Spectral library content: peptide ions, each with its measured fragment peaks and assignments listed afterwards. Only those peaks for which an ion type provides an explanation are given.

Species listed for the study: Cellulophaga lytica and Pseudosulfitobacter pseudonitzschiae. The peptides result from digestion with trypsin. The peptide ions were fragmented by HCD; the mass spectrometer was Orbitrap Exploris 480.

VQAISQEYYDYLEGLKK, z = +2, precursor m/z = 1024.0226
129.102 (int. 12) y1-H2O
147.113 (int. 3) y1
157.134 (int. 4) internal-AI-CO
185.128 (int. 3) internal-AI
200.103 (int. 4) internal-QA
200.140 (int. 2) a2
211.108 (int. 10) b2-NH3
216.098 (int. 4) internal-SQ
228.135 (int. 61) b2
272.161 (int. 3) internal-AIS
275.207 (int. 8) y2
299.172 (int. 100) b3
313.187 (int. 5) internal-QAI
345.143 (int. 4) internal-SQE
384.260 (int. 13) a4
412.255 (int. 13) b4
445.314 (int. 15) y4
499.288 (int. 4) b5
556.349 (int. 3) y5-H2O
574.358 (int. 12) y5
627.344 (int. 3) b6
687.440 (int. 8) y6
756.386 (int. 6) b7
818.399 (int. 9) y13(2+)
850.504 (int. 18) y7
874.941 (int. 4) y14(2+)
875.443 (int. 7) y14(2+) iso1
901.452 (int. 3) b8-H2O
910.457 (int. 13) y15(2+)
919.456 (int. 3) b8
965.525 (int. 15) y8
965.979 (int. 7) y16-NH3(2+)
974.496 (int. 3) y16(2+)
1128.594 (int. 21) y9
1291.657 (int. 26) y10
1420.704 (int. 21) y11
1531.733 (int. 5) y12-NH3
1548.766 (int. 10) y12
1618.782 (int. 3) y13-NH3
1635.797 (int. 42) y13
1819.924 (int. 11) y15
Confidence in the match: high

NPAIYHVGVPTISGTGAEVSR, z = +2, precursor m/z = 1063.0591
110.071 (int. 3) immonium H
175.119 (int. 3) y1
212.103 (int. 22) b2
237.134 (int. 3) internal-HV
265.129 (int. 4) b3-H2O
266.112 (int. 5) b3-NH3
282.183 (int. 3) internal-PAI
283.140 (int. 28) b3
301.129 (int. 5) internal-YH
361.221 (int. 4) y3
368.230 (int. 4) a4
379.199 (int. 5) b4-NH3
393.225 (int. 5) internal-HVGV
396.225 (int. 27) b4
400.199 (int. 5) internal-YHV
414.212 (int. 3) internal-IYH
531.293 (int. 4) a5
542.262 (int. 7) b5-NH3
559.289 (int. 15) b5
582.302 (int. 3) internal-PAIYH
668.353 (int. 13) a6
679.326 (int. 4) b6-NH3
681.368 (int. 3) internal-PAIYHV
696.347 (int. 35) b6
767.423 (int. 8) a7
776.390 (int. 3) y8
778.396 (int. 4) b7-NH3
783.917 (int. 14) y16(2+)
795.416 (int. 42) b7
852.439 (int. 15) b8
863.424 (int. 9) y9
865.451 (int. 10) y17(2+)
865.951 (int. 12) y17(2+) iso1
921.991 (int. 7) y18(2+)
923.513 (int. 8) a9
934.483 (int. 5) b9-NH3
951.506 (int. 43) b9
957.506 (int. 6) y19(2+)
958.010 (int. 7) y19(2+) iso1
976.505 (int. 3) y10
1006.039 (int. 7) y20(2+)
1006.536 (int. 10) y20(2+) iso1
1054.553 (int. 35) prec-NH3(2+)
1174.608 (int. 100) y12
1273.676 (int. 9) y13
1330.698 (int. 78) y14
1429.769 (int. 30) y15
1566.827 (int. 20) y16
1729.900 (int. 15) y17
Confidence in the match: high

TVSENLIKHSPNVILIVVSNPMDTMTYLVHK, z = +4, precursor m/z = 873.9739
129.102 (int. 17) y1-H2O
136.076 (int. 21) immonium Y
147.113 (int. 12) y1
173.128 (int. 34) a2
201.125 (int. 19) b2
284.173 (int. 29) y2
344.128 (int. 27) internal-PMD
383.241 (int. 15) y3
659.388 (int. 15) y5
668.327 (int. 72) y11(2+)
710.390 (int. 24) b13(2+)
760.430 (int. 25) y6
766.922 (int. 58) b14(2+)
823.469 (int. 87) b15(2+)
880.013 (int. 100) b16(2+)
891.487 (int. 24) y7
929.549 (int. 80) b17(2+)
979.078 (int. 27) b18(2+)
992.518 (int. 31) y8
1013.593 (int. 23) b19-H2O(2+)
1070.612 (int. 15) b20-H2O(2+)
1071.113 (int. 21) b20-NH3(2+)
1107.550 (int. 57) y9
1238.592 (int. 16) y10
1335.642 (int. 44) y11
Confidence in the match: high

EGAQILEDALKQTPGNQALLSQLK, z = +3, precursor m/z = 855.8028
101.071 (int. 16) immonium Q
129.102 (int. 23) y1-H2O
147.113 (int. 10) y1
187.071 (int. 12) b2
200.103 (int. 16) internal-AQ
240.098 (int. 10) b3-H2O
257.125 (int. 25) internal-GAQ
368.156 (int. 51) b4-H2O
386.166 (int. 39) b4
429.197 (int. 13) internal-LEDA
457.282 (int. 10) y4-H2O
475.288 (int. 24) y4
481.241 (int. 31) b5-H2O
499.251 (int. 26) b5
576.332 (int. 9) y11-NH3(2+)
584.838 (int. 54) y11(2+)
588.374 (int. 20) y5
594.326 (int. 8) b6-H2O
701.456 (int. 17) y6
763.437 (int. 20) y14(2+)
772.496 (int. 22) y7
913.013 (int. 20) y17(2+)
927.447 (int. 9) b9
968.533 (int. 10) y18-H2O(2+)
969.024 (int. 13) y18-NH3(2+)
977.535 (int. 35) y18(2+)
1025.076 (int. 8) y19-H2O(2+)
1025.569 (int. 17) y19-NH3(2+)
1034.080 (int. 72) y19(2+)
1071.619 (int. 11) y10
1090.626 (int. 31) y20(2+)
1168.669 (int. 100) y11
1269.716 (int. 23) y12
1380.744 (int. 12) y13-NH3
1397.759 (int. 21) y13
Confidence in the match: high